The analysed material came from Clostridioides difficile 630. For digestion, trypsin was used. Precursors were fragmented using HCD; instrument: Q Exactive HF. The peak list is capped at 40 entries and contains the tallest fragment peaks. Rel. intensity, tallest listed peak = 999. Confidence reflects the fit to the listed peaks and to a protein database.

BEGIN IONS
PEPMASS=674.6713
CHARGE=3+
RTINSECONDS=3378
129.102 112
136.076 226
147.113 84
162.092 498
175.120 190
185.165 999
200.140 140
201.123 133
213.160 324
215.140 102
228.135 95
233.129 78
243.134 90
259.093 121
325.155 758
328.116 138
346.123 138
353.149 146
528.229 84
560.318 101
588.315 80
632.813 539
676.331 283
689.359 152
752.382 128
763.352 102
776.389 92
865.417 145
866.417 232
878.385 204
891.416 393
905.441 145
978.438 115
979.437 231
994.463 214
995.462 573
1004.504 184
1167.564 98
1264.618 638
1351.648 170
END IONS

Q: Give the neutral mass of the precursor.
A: Mass (neutral) 2020.992 Da, computed as (m/z − 1.00728) × 3.

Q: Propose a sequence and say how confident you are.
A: VIEESLSPYLSDEERQK
Confidence in the match: 99%

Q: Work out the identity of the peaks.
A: 185.165 [a_2], 1264.618 [y_10], 632.813 [y_10++], 891.416 [y_7], 213.160 [b_2], 676.331 [y_11++], 136.076 [immonium Y], 1004.504 [y_8], 1351.648 [y_11], 689.359 [y_5], 865.417 [b_15-H2O++], 328.116 [int EES-H2O], 346.123 [int EES], 201.123 [int SL], 259.093 [int EE], 129.102 [y_1-H2O], 215.140 [int IE-CO], 560.318 [y_4], 1167.564 [y_9], 776.389 [y_13++], 243.134 [int IE], 147.113 [y_1]

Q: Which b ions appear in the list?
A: b2.

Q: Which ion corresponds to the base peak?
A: m/z: 185.165 | Ion: a_2 | Description: the first 2 residues (VI), charge 1+, minus CO

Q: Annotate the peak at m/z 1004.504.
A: Peak at m/z 1004.504, assigned y_8: the last 8 residues (LSDEERQK), charge 1+.